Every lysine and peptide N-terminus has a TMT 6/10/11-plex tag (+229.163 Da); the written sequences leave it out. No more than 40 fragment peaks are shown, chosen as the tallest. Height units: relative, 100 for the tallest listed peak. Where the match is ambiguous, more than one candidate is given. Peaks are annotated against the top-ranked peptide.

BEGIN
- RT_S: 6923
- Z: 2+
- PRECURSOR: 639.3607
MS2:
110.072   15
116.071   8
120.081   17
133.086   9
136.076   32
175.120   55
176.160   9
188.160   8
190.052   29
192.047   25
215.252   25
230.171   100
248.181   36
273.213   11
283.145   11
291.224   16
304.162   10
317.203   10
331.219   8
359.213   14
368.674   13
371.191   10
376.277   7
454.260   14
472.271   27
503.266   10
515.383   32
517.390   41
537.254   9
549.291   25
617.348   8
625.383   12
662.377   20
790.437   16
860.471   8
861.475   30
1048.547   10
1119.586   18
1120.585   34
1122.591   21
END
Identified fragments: 175.120 y_1 +R, 304.162 y_2 +E, 860.471 y_7, 317.203 b_1 +S, 549.291 b_3 +TM, 662.377 b_4 +L, 790.437 b_5 +Q, 861.475 b_6 +A, 230.171 tag ion
Best candidate: STMLQAIER (confidence 99%)
Error: +4.4 ppm
Share of listed intensity explained: 34%
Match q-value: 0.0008
Protein's organism: Homo sapiens
Peptide ends: one end was not made by the enzyme
Order not fixed by the main ion series: none

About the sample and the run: The material is from Homo sapiens. Sample conditions: strain: SK-MEL-28; material: cultured cells; extract: MHC class I immunoprecipitated peptides. Peptides were generated by digestion with trypsin. Instrument: Q Exactive HF, HCD.